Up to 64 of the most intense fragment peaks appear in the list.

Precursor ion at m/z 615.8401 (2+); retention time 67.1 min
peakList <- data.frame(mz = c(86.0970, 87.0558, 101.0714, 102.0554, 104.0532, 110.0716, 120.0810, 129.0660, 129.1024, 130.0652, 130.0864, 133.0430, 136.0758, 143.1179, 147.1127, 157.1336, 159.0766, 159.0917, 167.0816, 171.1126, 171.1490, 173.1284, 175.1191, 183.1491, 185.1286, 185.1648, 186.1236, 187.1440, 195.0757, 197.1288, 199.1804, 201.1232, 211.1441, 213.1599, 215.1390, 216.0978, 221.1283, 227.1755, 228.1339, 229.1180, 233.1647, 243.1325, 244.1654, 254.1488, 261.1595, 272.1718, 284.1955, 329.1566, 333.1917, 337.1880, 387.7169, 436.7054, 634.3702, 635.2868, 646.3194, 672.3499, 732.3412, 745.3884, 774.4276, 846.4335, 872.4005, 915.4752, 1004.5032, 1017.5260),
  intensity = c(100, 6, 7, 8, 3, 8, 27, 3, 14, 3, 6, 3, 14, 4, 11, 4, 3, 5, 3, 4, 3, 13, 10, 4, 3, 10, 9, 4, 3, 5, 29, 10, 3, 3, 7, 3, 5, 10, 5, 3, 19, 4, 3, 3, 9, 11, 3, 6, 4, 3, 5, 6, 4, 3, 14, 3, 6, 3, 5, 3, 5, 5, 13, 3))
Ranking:
  LLGTTVPSEWK, 0.99
Modified residues: none
Chemical formula: C57H91N13O17
Bonds covered: 7 of 10
Order taken from the database: P7-E9
Annotation: 147.1127 y(1), 333.1917 y(2), 646.3194 y(5), 745.3884 y(6), 846.4335 y(7), 1004.5032 y(9), 227.1755 b(2), 284.1955 b(3), 129.1024 y(1)-18, 130.0864 y(1)-17, 199.1804 a(2), 86.0970 L/I immonium, 102.0554 E immonium, 159.0917 W immonium

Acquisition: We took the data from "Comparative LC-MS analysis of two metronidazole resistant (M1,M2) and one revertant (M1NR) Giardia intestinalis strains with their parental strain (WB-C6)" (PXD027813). The analysed material came from Giardia lamblia ATCC 50803. Recorded for this sample: material: trophozoite cells; medium: TYI-S-33; strain: WB-C6; genotype: parental, metronidazole sensitive. enzyme=trypsin. Spectra from Q Exactive Plus, fragmentation method HCD.